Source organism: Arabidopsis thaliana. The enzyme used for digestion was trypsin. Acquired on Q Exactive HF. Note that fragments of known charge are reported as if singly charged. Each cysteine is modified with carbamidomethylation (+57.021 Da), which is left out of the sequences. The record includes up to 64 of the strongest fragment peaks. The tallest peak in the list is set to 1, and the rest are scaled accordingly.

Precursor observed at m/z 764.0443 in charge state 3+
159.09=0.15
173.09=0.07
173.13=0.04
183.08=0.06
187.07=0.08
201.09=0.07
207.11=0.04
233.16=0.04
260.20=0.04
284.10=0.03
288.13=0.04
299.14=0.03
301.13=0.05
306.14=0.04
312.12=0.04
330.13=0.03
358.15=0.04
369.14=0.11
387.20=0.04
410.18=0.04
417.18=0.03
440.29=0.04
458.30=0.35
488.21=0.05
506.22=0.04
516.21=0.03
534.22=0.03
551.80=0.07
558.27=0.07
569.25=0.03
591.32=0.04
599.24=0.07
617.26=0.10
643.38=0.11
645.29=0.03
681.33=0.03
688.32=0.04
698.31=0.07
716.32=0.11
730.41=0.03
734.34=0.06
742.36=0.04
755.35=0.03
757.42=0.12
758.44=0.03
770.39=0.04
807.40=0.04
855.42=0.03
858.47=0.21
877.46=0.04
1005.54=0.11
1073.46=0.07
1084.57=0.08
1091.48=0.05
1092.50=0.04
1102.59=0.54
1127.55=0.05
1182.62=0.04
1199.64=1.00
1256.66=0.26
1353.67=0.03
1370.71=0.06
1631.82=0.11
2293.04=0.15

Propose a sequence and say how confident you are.
#1 EAEGFTVWNGPPFTNGQPTLK 99%

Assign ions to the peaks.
[(260.20, "y2"), (458.30, "y4"), (643.38, "y6"), (757.42, "y7"), (858.47, "y8"), (1005.54, "y9"), (1102.59, "y10"), (551.80, "y10++"), (1199.64, "y11"), (1256.66, "y12"), (1370.71, "y13"), (201.09, "b2"), (330.13, "b3"), (534.22, "b5"), (734.34, "b7"), (1091.48, "b10"), (440.29, "y4-H2O"), (1182.62, "y11-NH3"), (591.32, "y11-H2O++"), (1353.67, "y13-NH3"), (770.39, "y14-NH3++"), (183.08, "b2-H2O"), (312.12, "b3-H2O"), (369.14, "b4-H2O"), (516.21, "b5-H2O"), (617.26, "b6-H2O"), (716.32, "b7-H2O"), (1073.46, "b10-H2O"), (173.09, "a2"), (506.22, "a5"), (187.07, "internal-EG"), (288.13, "internal-GFT-H2O"), (301.13, "internal-WN"), (306.14, "internal-GFT"), (358.15, "internal-WNG"), (387.20, "internal-TVW"), (159.09, "immonium W")]

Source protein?
Eukaryotic translation initiation factor 2A (At1g73180, Q9CAT3), residues 13 to 33; the same sequence is also encoded elsewhere (other genes: 2).

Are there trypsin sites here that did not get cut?
Missed sites: 0.